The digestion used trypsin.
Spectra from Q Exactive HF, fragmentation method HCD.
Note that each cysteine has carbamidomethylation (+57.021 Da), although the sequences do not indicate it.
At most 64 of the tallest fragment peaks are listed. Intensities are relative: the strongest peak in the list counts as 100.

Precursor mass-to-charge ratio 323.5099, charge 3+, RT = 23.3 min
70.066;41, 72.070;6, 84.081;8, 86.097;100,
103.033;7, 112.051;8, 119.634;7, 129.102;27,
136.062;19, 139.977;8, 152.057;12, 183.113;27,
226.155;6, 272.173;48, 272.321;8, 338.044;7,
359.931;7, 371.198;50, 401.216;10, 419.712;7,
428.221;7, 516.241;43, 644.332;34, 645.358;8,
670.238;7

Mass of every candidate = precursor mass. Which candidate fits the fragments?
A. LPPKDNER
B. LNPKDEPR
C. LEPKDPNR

Answer: B (LNPKDEPR). b and y ions matched: 1 for A, 6 for B and 1 for C.

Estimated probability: 0.99
Marked peaks: y2+ 272.17; y3+ 401.22; y4+ 516.24; y5+ 644.33; y6++ 371.20; y7++ 428.22; y7-NH3++ 419.71; PK internal 226.16; immonium P 70.07; immonium K-NH3 84.08; immonium L/I 86.10